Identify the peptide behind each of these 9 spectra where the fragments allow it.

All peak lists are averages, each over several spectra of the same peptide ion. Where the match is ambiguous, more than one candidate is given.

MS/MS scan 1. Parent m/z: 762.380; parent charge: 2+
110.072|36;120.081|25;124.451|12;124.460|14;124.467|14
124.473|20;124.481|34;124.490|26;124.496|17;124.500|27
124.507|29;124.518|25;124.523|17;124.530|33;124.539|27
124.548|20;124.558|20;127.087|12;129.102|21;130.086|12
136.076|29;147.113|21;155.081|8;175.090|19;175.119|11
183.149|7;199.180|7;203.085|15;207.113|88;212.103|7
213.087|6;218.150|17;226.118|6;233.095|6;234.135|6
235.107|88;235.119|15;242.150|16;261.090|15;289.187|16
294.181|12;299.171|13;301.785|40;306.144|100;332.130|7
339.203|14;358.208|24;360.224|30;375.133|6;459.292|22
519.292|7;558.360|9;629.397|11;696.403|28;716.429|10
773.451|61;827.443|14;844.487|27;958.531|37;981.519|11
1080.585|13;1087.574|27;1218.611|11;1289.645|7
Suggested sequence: SFAMENAGSAVVAAAK
Confidence: confident
Could also be: none
Mods: none
From protein: 5-amino-6-(5-phospho-D-ribitylamino)uracil phosphatase YbjI (ybjI, P75809)
Position in protein: 229-244
Matched peaks: 147.113 (y1), 218.150 (y2), 289.187 (y3), 360.224 (y4), 459.292 (y5), 558.360 (y6), 629.397 (y7), 716.429 (y8), 773.451 (y9), 844.487 (y10), 958.531 (y11), 1087.574 (y12), 1218.611 (y13), 1289.645 (y14), 235.107 (b2), 306.144 (b3), 129.102 (y1-H2O), 130.086 (y1-NH3), 207.113 (a2), 175.090 (int. AM-CO), 203.085 (int. AM), 233.095 (int. ME-CO), 242.150 (int. VAA), 261.090 (int. ME), 332.130 (int. AME), 375.133 (int. MEN), 120.081 (Imm-F)

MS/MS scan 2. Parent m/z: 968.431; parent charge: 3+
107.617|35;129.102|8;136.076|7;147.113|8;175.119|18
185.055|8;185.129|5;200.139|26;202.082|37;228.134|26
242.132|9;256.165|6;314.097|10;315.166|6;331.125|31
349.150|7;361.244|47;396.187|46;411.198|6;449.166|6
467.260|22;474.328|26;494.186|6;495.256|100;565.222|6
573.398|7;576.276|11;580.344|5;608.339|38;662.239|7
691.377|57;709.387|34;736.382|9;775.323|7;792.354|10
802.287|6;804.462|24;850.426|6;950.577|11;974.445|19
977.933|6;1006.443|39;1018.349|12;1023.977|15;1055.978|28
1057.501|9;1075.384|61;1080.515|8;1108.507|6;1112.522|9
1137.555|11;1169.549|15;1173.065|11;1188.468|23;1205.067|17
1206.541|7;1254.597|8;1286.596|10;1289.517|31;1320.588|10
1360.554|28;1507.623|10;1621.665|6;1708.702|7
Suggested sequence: SNEYAN(+0.98)LVGGERYEPDEENPM(+15.99)LGFR
Confidence: fairly confident
Could also be: none
Mods: deamidation on N6 and oxidation on M21
From protein: Phosphoenolpyruvate synthase (ppsA, P23538)
Position in protein: 584-608
Matched peaks: 175.119 (y1), 736.382 (y6), 850.426 (y7), 1108.507 (y9), 1320.588 (y11), 977.933 (y16++), 1055.978 (y18++), 1112.522 (y19++), 202.082 (b2), 331.125 (b3), 494.186 (b4), 565.222 (b5), 1006.443 (b10), 792.354 (b14++), 1023.977 (y18-CH4SO++), 1080.515 (y19-CH4SO++), 185.055 (b2-NH3), 314.097 (b3-NH3), 662.239 (b6-H2O), 775.323 (b7-H2O), 136.076 (Imm-Y)

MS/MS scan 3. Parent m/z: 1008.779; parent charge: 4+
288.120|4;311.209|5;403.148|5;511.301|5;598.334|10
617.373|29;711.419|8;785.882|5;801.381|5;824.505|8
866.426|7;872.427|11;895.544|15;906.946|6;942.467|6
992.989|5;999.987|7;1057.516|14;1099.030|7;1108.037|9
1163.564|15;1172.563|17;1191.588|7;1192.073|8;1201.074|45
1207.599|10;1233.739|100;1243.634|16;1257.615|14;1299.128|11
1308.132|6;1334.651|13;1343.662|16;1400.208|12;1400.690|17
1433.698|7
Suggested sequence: SEADIAAEFTRLEHIEATETEGITALPGAIALLSHLNK
Confidence: confident
Could also be: none
Mods: none
From protein: Hexitol phosphatase A (hxpA, P77625)
Position in protein: 60-97
Matched peaks: 511.301 (y4), 598.334 (y5), 711.419 (y6), 824.505 (y7), 895.544 (y8), 1233.739 (y12), 617.373 (y12++), 288.120 (b3), 403.148 (b4), 1433.698 (b13), 785.882 (b14++), 906.946 (b16++), 942.467 (b17++), 992.989 (b18++), 1057.516 (b19++), 1108.037 (b20++), 1172.563 (b21++), 1201.074 (b22++), 1257.615 (b23++), 1308.132 (b24++), 872.427 (b24+++), 1343.662 (b25++), 1400.208 (b26++), 1099.030 (b20-H2O++), 1163.564 (b21-H2O++), 1192.073 (b22-H2O++), 1299.128 (b24-H2O++), 1334.651 (b25-H2O++), 1400.690 (b26++ 13C)

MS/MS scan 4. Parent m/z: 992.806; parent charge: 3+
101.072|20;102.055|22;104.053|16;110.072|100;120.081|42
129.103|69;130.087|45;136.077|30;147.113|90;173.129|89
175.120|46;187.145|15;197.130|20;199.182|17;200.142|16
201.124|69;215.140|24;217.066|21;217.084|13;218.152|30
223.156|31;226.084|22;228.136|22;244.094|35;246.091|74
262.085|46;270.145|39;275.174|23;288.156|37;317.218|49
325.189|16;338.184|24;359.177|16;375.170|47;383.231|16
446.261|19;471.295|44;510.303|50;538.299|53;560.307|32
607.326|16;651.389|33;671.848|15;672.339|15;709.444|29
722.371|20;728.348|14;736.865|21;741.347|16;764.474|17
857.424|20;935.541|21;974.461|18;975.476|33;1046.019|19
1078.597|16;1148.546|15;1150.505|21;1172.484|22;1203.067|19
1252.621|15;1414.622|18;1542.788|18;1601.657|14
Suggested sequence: SLSLHLLNEAQNELELSEGSDDNEGIK, carrying a sodium ion in place of a proton (+21.982 Da) at an undetermined site
Confidence: confident
Could also be: none
From protein: Biopolymer transport protein ExbB (exbB, P0ABU7)
Position in protein: 82-108
Matched peaks: 147.113 (y1), 317.218 (y3), 446.261 (y4), 560.307 (y5), 1150.505 (y11), 974.461 (y18++), 201.124 (b2), 288.156 (b3), 538.299 (b5), 651.389 (b6), 764.474 (b7), 671.848 (b12++), 857.424 (b15++), 129.103 (y1-H2O), 130.087 (y1-NH3), 270.145 (b3-H2O), 383.231 (b4-H2O), 173.129 (a2), 510.303 (a5), 338.184 (int. SLH), 101.072 (Imm-Q), 102.055 (Imm-E), 110.072 (Imm-H), 672.339 (b12++ 13C)

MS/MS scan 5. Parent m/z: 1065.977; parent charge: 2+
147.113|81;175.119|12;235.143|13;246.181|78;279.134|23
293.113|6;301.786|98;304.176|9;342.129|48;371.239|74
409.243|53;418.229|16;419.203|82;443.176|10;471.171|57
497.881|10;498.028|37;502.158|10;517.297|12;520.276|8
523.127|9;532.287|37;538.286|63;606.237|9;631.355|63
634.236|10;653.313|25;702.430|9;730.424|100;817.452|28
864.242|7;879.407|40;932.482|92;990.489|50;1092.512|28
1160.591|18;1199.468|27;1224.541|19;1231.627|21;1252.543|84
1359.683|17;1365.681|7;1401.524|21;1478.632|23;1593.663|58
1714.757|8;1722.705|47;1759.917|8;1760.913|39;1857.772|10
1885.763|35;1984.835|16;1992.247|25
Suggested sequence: RFDIVVSDC(+57.02)C(+57.02)PEDEYVK
Confidence: confident
Could also be: none
Mods: carbamidomethylation on C9 and carbamidomethylation on C10
From protein: Deoxyribose operon repressor (deoR, P0ACK5)
Position in protein: 225-241
Matched peaks: 147.113 (y1), 246.181 (y2), 409.243 (y3), 538.286 (y4), 653.313 (y5), 879.407 (y7), 1199.468 (y9), 1401.524 (y11), 304.176 (b2), 419.203 (b3), 532.287 (b4), 631.355 (b5), 730.424 (b6), 817.452 (b7), 932.482 (b8), 1092.512 (b9), 1252.543 (b10), 1478.632 (b12), 1593.663 (b13), 1722.705 (b14), 1885.763 (b15), 1984.835 (b16), 520.276 (y4-H2O), 702.430 (a6), 1224.541 (a10), 1857.772 (a15), 293.113 (int. EY), 342.129 (int. PED), 471.171 (int. PEDE), 502.158 (int. C(+57.02)PED), 523.127 (int. SDC(+57.02)C(+57.02)), 634.236 (int. PEDEY)

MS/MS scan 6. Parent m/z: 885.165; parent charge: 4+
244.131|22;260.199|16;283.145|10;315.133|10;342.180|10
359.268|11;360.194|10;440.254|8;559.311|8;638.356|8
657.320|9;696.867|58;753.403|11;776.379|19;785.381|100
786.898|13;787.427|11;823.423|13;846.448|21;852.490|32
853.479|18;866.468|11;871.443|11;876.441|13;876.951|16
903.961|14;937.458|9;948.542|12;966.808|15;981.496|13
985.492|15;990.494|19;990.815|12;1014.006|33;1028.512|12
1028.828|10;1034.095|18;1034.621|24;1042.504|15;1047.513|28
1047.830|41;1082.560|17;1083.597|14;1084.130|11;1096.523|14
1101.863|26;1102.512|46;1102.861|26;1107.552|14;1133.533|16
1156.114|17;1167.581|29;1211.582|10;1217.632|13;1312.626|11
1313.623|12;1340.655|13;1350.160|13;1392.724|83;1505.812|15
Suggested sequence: SFYGDAAQKENNWGYDWLPKWDQTYDVIK
Confidence: confident
Could also be: none
Mods: none
From protein: Formate dehydrogenase, nitrate-inducible, major subunit (fdnG, P24183)
Position in protein: 511-539
Matched peaks: 260.199 (y2), 359.268 (y3), 866.468 (y7), 981.496 (y8), 1167.581 (y9), 1392.724 (y11), 696.867 (y11++), 1505.812 (y12), 753.403 (y12++), 846.448 (y13++), 903.961 (y14++), 985.492 (y15++), 1014.006 (y16++), 776.379 (y18+++), 1047.513 (y26+++), 1101.863 (y27+++), 1340.655 (y21-H2O++), 315.133 (int. GDAA), 1047.830 (y26+++ 13C)

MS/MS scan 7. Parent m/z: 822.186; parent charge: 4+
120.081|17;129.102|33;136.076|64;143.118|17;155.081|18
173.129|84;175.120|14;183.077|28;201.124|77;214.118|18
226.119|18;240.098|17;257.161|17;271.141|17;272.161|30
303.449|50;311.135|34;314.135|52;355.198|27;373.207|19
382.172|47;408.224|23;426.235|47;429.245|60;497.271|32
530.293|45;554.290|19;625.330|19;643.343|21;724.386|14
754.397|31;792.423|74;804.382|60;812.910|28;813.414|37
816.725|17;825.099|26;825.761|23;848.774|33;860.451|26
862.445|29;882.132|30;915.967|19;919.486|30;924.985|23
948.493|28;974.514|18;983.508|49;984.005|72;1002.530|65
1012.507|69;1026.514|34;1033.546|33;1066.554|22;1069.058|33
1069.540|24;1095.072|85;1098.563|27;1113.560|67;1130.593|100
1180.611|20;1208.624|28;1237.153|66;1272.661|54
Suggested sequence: SLATAAGAVAGGVAGQGVQSAM(+15.99)NKTQGVELEIRK
Confidence: fairly confident
Could also be: none
Mods: oxidation on M22
From protein: Outer membrane lipoprotein SlyB (slyB, P0A905)
Position in protein: 85-118
Matched peaks: 860.451 (y15++), 1002.530 (y18++), 1066.554 (y19++), 1095.072 (y20++), 1130.593 (y21++), 1208.624 (y23++), 1237.153 (y24++), 825.099 (y24+++), 1272.661 (y25++), 848.774 (y25+++), 754.397 (y31++++), 201.124 (b2), 272.161 (b3), 373.207 (b4), 643.343 (b8), 129.102 (y1-H2O), 915.967 (y16-NH3++), 355.198 (b4-H2O), 426.235 (b5-H2O), 497.271 (b6-H2O), 554.290 (b7-H2O), 625.330 (b8-H2O), 724.386 (b9-H2O), 173.129 (a2), 214.118 (int. GGV), 271.141 (int. AAGA)

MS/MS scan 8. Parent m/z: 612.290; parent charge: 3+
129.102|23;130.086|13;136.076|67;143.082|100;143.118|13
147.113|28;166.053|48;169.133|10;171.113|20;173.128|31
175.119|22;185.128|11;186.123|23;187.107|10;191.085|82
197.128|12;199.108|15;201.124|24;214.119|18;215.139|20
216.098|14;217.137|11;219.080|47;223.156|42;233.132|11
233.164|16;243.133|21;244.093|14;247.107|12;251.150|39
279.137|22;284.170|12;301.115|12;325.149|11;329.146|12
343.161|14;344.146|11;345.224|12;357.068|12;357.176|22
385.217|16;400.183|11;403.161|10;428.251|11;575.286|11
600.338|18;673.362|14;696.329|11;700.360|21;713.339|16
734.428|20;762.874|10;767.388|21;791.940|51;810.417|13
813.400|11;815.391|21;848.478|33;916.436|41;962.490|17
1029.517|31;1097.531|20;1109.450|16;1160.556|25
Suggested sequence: SMLEN(+0.98)VMLTDSVETHK
Confidence: confident
Could also be: none
Mods: deamidation on N5
From protein: Carboxy-S-adenosyl-L-methionine synthase (cmoA, P76290)
Position in protein: 200-215
Matched peaks: 147.113 (y1), 284.170 (y2), 385.217 (y3), 700.360 (y6), 815.391 (y7), 916.436 (y8), 1029.517 (y9), 1160.556 (y10), 219.080 (b2), 129.102 (y1-H2O), 130.086 (y1-NH3), 191.085 (a2), 344.146 (int. EN(+0.98)V)

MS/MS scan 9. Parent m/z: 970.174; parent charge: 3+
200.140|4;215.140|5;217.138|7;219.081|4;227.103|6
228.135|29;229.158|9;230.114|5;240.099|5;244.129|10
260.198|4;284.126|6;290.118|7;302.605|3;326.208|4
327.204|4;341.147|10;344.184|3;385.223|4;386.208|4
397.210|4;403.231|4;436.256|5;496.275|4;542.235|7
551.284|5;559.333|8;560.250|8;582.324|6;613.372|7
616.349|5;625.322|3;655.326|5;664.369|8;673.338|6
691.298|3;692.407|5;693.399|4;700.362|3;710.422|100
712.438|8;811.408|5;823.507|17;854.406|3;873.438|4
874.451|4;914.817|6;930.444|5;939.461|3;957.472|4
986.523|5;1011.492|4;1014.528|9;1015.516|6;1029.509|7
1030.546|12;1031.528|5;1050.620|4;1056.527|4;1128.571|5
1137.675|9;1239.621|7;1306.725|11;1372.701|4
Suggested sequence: SMAAQAIEQVVEQGQSLSN(+0.98)ILPPLQQK
Confidence: tentative
Could also be: SMAAQAIEQVVEQGQ(+0.98)SLSNILPPLQQK [doubtful]; SMAAQAIEQVVEQ(+0.98)GQSLSNILPPLQQK [doubtful]
The doubt is over which residue is modified.
Matched peaks for the first candidate: 403.231 (y3), 613.372 (y5), 710.422 (y6), 823.507 (y7), 219.081 (b2), 290.118 (b3), 560.250 (b6), 673.338 (b7), 930.444 (b9), 1029.509 (b10), 1128.571 (b11), 385.223 (y3-H2O), 386.208 (y3-NH3), 693.399 (y6-NH3), 655.326 (b7-H2O), 1011.492 (b10-H2O), 200.140 (int. QV-CO), 228.135 (int. QV), 327.204 (int. QVV), 436.256 (int. PPLQ)

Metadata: Derived from Escherichia coli. How were the ions fragmented? By HCD.